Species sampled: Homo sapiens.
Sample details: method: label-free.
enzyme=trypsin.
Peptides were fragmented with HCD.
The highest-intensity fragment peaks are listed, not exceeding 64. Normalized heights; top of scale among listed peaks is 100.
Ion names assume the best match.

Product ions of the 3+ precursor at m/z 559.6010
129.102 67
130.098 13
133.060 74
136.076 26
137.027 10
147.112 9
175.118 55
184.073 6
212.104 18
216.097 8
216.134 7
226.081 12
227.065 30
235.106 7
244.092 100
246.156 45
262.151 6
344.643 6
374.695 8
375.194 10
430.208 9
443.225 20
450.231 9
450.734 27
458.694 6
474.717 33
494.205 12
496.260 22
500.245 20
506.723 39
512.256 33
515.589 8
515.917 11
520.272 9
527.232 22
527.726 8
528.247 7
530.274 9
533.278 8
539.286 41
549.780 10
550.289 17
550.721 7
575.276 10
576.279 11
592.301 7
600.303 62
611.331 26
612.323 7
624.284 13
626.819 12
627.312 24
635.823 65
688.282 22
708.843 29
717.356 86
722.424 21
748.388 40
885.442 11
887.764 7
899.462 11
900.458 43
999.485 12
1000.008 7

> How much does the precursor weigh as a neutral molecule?
Neutral mass: 1675.781 Da; formula: (m/z − 1.00728) × 3.

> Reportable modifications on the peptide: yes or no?
None.

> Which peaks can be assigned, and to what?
{"Y immonium": 136.076, "y1": 175.118, "a2": 216.097, "b2-H2O": 226.081, "b2-NH3": 227.065, "int YA": 235.106, "b2": 244.092, "y2": 246.156, "y6++": 374.695, "y3": 375.194, "y7++": 443.225, "y8++": 500.245, "y4": 512.256, "y9++": 549.780, "y10++": 600.303, "y11-H2O++": 626.819, "y11-NH3++": 627.312, "y11++": 635.823, "y12-NH3++": 708.843, "y12++": 717.356, "y6": 748.388, "y7": 885.442, "y8": 999.485}

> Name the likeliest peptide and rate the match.
1) DQYATVNHHVHEAR [0.99]